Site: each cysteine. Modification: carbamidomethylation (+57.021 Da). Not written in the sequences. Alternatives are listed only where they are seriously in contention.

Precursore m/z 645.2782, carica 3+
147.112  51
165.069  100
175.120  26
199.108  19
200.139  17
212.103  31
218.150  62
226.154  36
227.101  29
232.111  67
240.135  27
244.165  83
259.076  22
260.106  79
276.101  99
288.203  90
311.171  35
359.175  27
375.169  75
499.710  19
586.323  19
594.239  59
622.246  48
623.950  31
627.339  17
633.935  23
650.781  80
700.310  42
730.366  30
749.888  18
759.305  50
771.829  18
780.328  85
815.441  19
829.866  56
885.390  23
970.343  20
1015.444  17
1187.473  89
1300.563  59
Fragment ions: 147.112 (y1), 218.150 (y2), 622.246 (y5), 759.305 (y6), 1187.473 (y10), 594.239 (y10^2+), 1300.563 (y11), 650.781 (y11^2+), 700.310 (y12^2+), 780.328 (y13^2+), 829.866 (y14^2+), 276.101 (b2), 375.169 (b3), 200.139 (y2-H2O), 885.390 (y15-NH3^2+), 212.103 (b2-CH4SO), 259.076 (b2-NH3), 311.171 (b3-CH4SO), 232.111 (int(VC-CO)), 260.106 (int(VC)), 359.175 (int(VCV))
Top hit: M[+15.9949]QVCVLGDQQHCDEAK [99%]
Calculated mass: 1932.8128 Da
Error: -0.0 ppm
Backbone bonds with an ion: 9 of 15
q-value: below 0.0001
Protein: Large ribosomal subunit protein uL1 (100115429, A0A7M7GFF0)
Location: 63-78

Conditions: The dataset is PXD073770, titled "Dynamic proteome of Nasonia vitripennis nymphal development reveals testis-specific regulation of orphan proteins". Species: Nasonia vitripennis. Digestion: trypsin. Instrument of acquisition: Q Exactive HF.